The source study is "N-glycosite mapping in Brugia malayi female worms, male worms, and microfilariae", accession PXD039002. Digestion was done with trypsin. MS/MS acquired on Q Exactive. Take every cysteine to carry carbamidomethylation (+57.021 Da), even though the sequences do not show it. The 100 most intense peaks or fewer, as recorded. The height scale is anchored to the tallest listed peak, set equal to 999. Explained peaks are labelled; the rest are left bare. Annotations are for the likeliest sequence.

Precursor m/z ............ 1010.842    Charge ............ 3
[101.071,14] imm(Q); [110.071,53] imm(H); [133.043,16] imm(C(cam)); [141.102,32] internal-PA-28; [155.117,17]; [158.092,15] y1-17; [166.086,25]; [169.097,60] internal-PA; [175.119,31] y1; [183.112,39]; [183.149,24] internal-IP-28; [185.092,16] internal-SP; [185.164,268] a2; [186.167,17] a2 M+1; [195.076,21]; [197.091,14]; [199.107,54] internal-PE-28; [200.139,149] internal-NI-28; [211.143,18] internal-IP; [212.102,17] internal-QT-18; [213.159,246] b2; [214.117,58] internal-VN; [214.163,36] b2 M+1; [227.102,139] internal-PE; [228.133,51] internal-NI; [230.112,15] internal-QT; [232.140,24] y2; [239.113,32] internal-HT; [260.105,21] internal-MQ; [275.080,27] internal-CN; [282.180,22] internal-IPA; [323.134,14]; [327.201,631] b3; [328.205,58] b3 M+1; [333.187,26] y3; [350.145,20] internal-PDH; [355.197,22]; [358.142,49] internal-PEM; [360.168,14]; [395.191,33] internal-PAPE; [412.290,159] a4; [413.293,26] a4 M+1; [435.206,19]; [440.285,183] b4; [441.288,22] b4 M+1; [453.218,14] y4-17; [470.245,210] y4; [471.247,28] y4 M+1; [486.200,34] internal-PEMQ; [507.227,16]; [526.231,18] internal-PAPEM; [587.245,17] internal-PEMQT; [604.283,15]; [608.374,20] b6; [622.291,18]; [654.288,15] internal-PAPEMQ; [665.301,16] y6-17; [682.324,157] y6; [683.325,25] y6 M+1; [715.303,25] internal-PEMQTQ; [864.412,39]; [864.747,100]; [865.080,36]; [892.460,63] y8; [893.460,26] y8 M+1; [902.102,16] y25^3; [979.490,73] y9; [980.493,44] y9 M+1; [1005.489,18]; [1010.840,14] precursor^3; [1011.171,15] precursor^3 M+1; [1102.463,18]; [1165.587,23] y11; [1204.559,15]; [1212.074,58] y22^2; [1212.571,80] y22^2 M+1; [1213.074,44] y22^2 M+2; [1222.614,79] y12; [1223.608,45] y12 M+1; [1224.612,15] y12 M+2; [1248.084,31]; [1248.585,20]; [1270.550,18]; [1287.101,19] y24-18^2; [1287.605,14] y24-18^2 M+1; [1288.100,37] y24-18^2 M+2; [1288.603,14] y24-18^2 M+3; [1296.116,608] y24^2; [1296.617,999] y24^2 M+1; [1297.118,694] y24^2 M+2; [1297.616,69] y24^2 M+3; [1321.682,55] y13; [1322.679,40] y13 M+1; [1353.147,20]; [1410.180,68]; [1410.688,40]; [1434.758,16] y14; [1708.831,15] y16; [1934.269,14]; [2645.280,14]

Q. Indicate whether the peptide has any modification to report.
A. No, there is none to report.

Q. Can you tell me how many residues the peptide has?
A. Length: 28 residues.

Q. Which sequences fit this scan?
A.
1. IVNIPAPEMQTQCNIVGSVSPIPDHTGR (prob. 99%)